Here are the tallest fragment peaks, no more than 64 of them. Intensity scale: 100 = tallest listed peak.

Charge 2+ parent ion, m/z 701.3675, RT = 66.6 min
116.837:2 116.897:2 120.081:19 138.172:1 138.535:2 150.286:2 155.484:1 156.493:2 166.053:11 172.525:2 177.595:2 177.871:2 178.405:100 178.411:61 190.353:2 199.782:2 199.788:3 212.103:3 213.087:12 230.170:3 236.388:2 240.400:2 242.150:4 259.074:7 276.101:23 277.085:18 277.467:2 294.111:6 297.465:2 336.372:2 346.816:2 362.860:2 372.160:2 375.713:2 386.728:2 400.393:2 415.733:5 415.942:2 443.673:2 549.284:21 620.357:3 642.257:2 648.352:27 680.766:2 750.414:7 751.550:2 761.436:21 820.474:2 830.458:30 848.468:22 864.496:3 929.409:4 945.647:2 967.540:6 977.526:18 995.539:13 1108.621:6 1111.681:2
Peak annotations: 166.053 is y1 +M[+15.9949], 294.111 is y2 +Q, 549.284 is b2 +[+304.2071]-ED, 648.352 is b3 +V, 761.436 is b4 +L, 848.468 is b5 +S, 995.539 is b6 +F, 1108.621 is b7 +I, 276.101 is y2-H2O, 277.085 is y2-NH3, 830.458 is b5-H2O, 977.526 is b6-H2O, 620.357 is a3, 820.474 is a5, 967.540 is a6, 242.150 is internal-IQ, 120.081 is Imm-F
Shortlist: {"[+304.2071]-EDVLSFIQM[+15.9949]": "firm, 99%"}
Formula: C56[13C]7H101N11[15N]2O20S; Precursor error: +1.6 ppm; Share of listed intensity explained: 49%; Bonds covered: 7 of 8; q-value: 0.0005; From protein: Cap-specific mRNA (nucleoside-2'-O-)-methyltransferase 1 (CMTR1, Q8N1G2); Protein positions: 824-832; Species: Homo sapiens; Termini: one end was not made by the enzyme

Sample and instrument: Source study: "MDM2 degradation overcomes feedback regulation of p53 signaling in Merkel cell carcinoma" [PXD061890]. Organism of origin: Homo sapiens. Digestion enzyme: trypsin. The mass spectrometer used was Orbitrap Fusion Lumos, with HCD as the fragmentation method.